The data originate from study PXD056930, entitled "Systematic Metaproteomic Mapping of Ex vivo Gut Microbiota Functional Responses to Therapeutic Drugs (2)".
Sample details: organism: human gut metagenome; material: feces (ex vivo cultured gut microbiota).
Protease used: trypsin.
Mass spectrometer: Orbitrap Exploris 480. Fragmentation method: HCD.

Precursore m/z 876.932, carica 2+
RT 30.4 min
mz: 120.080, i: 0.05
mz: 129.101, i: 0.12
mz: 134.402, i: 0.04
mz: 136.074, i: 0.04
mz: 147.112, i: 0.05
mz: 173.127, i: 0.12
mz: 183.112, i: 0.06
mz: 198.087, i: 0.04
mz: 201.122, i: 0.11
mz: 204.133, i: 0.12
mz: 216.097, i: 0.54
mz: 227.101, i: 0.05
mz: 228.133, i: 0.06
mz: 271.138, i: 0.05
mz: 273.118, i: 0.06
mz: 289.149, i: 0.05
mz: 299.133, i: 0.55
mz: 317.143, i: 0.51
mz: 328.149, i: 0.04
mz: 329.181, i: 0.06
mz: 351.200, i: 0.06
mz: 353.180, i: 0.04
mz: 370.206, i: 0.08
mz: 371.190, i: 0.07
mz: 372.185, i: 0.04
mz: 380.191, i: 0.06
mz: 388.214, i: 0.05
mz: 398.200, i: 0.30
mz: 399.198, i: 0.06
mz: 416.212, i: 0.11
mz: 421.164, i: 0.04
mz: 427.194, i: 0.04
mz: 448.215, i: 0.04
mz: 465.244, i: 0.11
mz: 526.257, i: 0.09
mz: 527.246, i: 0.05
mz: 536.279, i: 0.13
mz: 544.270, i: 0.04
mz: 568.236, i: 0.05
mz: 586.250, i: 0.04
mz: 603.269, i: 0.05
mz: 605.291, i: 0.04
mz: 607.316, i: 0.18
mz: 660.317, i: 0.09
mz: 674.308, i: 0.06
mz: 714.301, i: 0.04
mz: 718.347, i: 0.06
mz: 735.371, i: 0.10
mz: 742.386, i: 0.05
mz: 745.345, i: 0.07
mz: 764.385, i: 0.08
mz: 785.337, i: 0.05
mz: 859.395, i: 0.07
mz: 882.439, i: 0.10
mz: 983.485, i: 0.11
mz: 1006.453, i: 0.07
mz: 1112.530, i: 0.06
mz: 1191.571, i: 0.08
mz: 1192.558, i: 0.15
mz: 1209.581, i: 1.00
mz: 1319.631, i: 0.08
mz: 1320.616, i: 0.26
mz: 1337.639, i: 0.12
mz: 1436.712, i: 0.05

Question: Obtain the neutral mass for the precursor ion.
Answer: The neutral mass is 1751.849 Da, from (m/z − 1.00728) × 2.

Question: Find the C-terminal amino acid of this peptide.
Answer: Lysine, symbol K.

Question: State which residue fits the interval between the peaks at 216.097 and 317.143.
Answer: The distance between the peaks is 101.046, which fits the residue mass of threonine (T), 101.048.

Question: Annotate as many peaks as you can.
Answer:
immonium F 120.080
y1-H2O 129.101
y1 147.112
internal-TV-CO 173.127
internal-TV-H2O 183.112
b2-H2O 198.087
internal-TV 201.122
y2 204.133
b2 216.097
internal-PE 227.101
internal-VQ 228.133
internal-QAA 271.138
a3 289.149
b3-H2O 299.133
b3 317.143
internal-PET 328.149
internal-TVQ 329.181
y3 351.200
a4 388.214
b4-H2O 398.200
b4 416.212
y4-NH3 448.215
y4 465.244
b5-H2O 526.257
b5-NH3 527.246
y5 536.279
b5 544.270
internal-PETFQ 603.269
y11^2+ 605.291
y6 607.316
y12-H2O^2+ 660.317
internal-PETFQA 674.308
y7-NH3 718.347
y7 735.371
y8 882.439
y9 983.485
y10 1112.530
y11-H2O 1191.571
y11-NH3 1192.558
y11 1209.581
y12-H2O 1319.631
y12-NH3 1320.616
y12 1337.639
y13 1436.712

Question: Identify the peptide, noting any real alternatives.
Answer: TNTVQPETFQAANFGK
Confidence: 99%

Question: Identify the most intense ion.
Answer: m/z 1209.581 is due to y11, that is, the last 11 residues (PETFQAANFGK), charge 1+.

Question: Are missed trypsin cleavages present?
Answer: Missed sites: 0.

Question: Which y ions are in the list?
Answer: y1, y2, y3, y4, y5, y6, y7, y8, y9, y10, y11, y12 and y13.